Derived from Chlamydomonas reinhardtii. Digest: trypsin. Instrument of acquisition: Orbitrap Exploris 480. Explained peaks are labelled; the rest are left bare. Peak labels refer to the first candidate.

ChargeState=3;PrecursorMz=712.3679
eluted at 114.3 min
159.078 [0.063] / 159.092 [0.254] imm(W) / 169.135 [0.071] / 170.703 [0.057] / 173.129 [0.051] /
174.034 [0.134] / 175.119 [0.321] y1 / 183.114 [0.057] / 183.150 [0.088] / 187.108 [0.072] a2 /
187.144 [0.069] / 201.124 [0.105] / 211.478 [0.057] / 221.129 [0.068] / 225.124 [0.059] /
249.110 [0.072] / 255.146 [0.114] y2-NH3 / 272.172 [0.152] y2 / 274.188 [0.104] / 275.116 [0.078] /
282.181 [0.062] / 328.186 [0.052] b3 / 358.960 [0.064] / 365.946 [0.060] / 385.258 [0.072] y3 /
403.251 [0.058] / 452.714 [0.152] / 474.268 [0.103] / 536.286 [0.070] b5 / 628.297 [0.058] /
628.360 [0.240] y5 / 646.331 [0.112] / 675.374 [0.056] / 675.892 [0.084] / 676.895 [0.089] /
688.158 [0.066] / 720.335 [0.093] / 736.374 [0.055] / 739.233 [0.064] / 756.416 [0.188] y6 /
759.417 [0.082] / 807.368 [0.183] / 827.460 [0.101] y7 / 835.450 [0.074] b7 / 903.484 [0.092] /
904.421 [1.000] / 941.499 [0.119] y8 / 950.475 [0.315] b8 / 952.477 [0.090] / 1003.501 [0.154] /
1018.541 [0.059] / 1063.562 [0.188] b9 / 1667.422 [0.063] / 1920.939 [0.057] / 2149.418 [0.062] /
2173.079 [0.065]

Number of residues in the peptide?
The peptide has 18 residues.

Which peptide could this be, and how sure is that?
DVIAHWLDLMNAQGWIPR (firm)

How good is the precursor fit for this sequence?
Computed m/z 712.3667, giving +1.7 ppm error.

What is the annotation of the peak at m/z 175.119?
What appears at m/z 175.119 is y1, namely the last residue (R), charge 1+.